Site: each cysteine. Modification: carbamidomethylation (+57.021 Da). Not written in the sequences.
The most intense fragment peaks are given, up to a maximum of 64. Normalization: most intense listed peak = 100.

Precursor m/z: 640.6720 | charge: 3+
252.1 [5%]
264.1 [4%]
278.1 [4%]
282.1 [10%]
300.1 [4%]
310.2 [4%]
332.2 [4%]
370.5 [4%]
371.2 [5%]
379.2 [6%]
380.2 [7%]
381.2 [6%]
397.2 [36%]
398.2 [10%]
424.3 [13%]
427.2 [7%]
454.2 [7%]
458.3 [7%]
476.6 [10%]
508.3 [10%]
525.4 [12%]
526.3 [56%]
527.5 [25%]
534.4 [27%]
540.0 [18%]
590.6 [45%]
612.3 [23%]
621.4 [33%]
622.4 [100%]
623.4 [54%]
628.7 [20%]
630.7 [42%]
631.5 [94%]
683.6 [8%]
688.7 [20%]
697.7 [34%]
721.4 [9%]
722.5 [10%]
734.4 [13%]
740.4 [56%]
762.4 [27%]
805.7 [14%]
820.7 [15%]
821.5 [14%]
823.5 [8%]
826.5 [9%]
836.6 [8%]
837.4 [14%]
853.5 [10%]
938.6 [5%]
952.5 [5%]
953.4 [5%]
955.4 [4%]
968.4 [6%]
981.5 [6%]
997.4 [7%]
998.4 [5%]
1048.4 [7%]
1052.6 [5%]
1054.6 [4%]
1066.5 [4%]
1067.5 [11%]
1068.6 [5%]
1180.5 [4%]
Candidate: FVK(+4.03)EPAFEDITLESER(+6.02), firm
Mods: a SILAC label on K3 and a heavy SILAC label on R16 | Formula: C80[13C]6H128[2H]4N20O29 | Monoisotopic mass: 1918.9921 Da | Precursor mass error: +1.1 ppm | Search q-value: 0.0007 | Residues the ladder does not order: F1-V2, K3-E4, P5-F7, T11-L12, E15-R16
What each peak is: y_2 310.2, y_3 397.2, y_4 526.3, y_6 740.4, y_7 853.5, y_7^2 427.2, y_8 968.4, y_14^2 837.4, b_4 508.3, b_7 823.5, b_8 952.5, b_9 1067.5, b_9^2 534.4, b_10 1180.5, b_10^2 590.6, b_12^2 697.7, y_3-NH3 380.2, y_6-H2O 722.5, b_9-H2O^2 525.4, b_8^2 or y_8-NH3^2 476.6, y_5-NH3 or y_10^2 622.4, b_13^2 or y_13-H2O^2 762.4, y_3 iso1 398.2, y_4 iso1 527.5, b_9 iso1 1068.6

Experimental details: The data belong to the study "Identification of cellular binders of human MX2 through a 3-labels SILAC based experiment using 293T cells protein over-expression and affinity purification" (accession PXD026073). The analysed material came from Homo sapiens. Sample conditions: strain: 293T; material: cell lysate; extract: streptavidin affinity purification. Enzyme: trypsin. Instrument = LTQ Orbitrap Velos. Fragments were measured at unit resolution, so match them within 0.5 m/z.